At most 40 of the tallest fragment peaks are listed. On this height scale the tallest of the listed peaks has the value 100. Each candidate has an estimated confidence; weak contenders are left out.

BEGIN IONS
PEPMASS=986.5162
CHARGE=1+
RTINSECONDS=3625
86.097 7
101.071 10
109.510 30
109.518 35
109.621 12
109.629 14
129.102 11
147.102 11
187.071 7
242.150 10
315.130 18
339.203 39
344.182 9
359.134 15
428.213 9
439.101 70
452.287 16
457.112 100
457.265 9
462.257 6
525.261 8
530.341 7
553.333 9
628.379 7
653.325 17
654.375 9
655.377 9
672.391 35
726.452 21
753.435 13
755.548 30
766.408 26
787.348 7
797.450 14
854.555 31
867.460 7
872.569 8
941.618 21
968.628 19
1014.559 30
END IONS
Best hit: GEQPLQLTT - near certain
Calculated mass: 985.5080 Da
Error: +0.9 ppm
Intensity explained: 20%
Bond coverage: 6 of 8
From protein: E3 SUMO-protein ligase CBX4 (CBX4, O00257)
Protein's organism: Homo sapiens
Annotated peaks: 86.097 imm(L/I), 101.071 imm(Q), 187.071 b2, 315.130 b3, 462.257 y4, 525.261 b5, 653.325 b6, 654.375 y6-H2O, 672.391 y6, 766.408 b7, 867.460 b8
Likely co-fragmented peptide: TELLIRKL, charge 1, m/z 985.64; its peaks: 344.182 b3, 457.265 b4, 726.452 b6, 755.548 y6

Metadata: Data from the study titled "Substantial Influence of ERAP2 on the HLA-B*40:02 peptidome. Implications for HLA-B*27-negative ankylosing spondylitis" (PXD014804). Sample species: Homo sapiens. Sample conditions: strain: HMy2.C1R transfected with HLA-B*40:02; material: B lymphoblastoid cells; extract: HLA class I-bound peptides (W6/32 immunoaffinity, acid elution). Prep note: protease digestion skipped. Instrument and fragmentation method: Q Exactive, HCD.